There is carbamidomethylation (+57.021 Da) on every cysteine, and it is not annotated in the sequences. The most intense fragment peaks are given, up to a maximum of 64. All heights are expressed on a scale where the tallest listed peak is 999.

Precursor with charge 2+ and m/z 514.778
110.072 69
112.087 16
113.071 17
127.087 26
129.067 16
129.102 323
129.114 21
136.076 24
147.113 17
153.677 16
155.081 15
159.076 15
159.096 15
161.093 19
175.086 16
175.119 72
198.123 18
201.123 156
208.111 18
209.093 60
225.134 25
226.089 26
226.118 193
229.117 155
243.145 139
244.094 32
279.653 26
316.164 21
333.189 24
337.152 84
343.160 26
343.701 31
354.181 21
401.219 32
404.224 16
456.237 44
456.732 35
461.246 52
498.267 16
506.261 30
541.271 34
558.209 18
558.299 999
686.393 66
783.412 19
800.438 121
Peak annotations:
- 175.12: y1
- 333.19: y3
- 404.22: y4
- 461.25: y5
- 558.30: y6
- 279.65: y6 2+
- 686.39: y7
- 343.70: y7 2+
- 800.44: y8
- 229.12: b2
- 343.16: b3
- 316.16: y3-NH3
- 541.27: y6-NH3
- 783.41: y8-NH3
- 456.24: y9-H2O 2+
- 456.73: y9-NH3 2+
- 201.12: a2
- 506.26: precursor-NH3 2+
- 127.09: PG-CO internal
- 129.07: GA internal
- 155.08: PG internal
- 159.08: GT internal
- 226.12: PGA internal
- 243.15: NK internal
- 244.09: EN internal
- 112.09: immonium R-NH3
- 129.11: immonium R
Interpretation: VENKPGAGTR
Confidence: confident, 99%
PTMs: none; Formula: C42H73N15O15; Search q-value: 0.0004; Source protein: Extra-cytoplasmic solute receptor protein (bug, Q1LGD8); Position in protein: 67-76; Organism: Cupriavidus metallidurans; Precursor neutral mass: 1027.541 Da; Cleavage: one end was not made by the enzyme; Order taken from the database: V1-E2, G8-T9

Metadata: The biological source of the sample is Cupriavidus metallidurans CH34. Conditions of this sample: medium: Tris-buffered mineral salt medium with sodium gluconate. The peptides come from proteins digested with trypsin. Recorded with HCD fragmentation (instrument: Orbitrap Exploris 480).